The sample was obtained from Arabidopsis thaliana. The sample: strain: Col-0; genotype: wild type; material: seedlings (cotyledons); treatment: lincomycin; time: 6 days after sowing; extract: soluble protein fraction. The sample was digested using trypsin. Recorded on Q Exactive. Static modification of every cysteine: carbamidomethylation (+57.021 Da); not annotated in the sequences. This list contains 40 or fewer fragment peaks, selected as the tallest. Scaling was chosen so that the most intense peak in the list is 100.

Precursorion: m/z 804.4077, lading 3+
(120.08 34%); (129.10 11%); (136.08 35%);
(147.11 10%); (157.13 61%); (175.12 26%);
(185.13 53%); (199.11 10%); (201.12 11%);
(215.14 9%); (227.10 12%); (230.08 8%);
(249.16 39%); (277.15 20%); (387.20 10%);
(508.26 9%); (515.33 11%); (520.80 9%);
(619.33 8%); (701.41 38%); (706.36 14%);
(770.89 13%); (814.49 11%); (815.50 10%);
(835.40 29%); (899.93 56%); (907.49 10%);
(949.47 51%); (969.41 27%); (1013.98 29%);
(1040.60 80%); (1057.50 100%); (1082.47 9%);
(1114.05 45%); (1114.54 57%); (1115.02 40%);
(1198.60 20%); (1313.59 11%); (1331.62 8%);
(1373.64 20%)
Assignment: AIISEVEEESSSSRPMIFPFR, 99%
Mods: none
Elemental formula: C106H167N27O35S
Theoretical neutral mass: 2410.1839 Da
Precursor error: +7.2 ppm
Bonds covered: 11 of 20
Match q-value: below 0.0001
Measured neutral mass: 2410.201 Da
Order taken from the database: A1-I2, S12-R14, P15-F20
Peak labels:
ion	m/z
y18(2+)	1057.50
a2	157.13
y15(2+)	899.93
b2	185.13
y16(2+)	949.47
y19(2+)	1114.05
imm F	120.08
y17(2+)	1013.98
y14(2+)	835.40
y1	175.12
y12(2+)	706.36
y13(2+)	770.89
int(IS)	201.12
y7	907.49
y10(2+)	619.33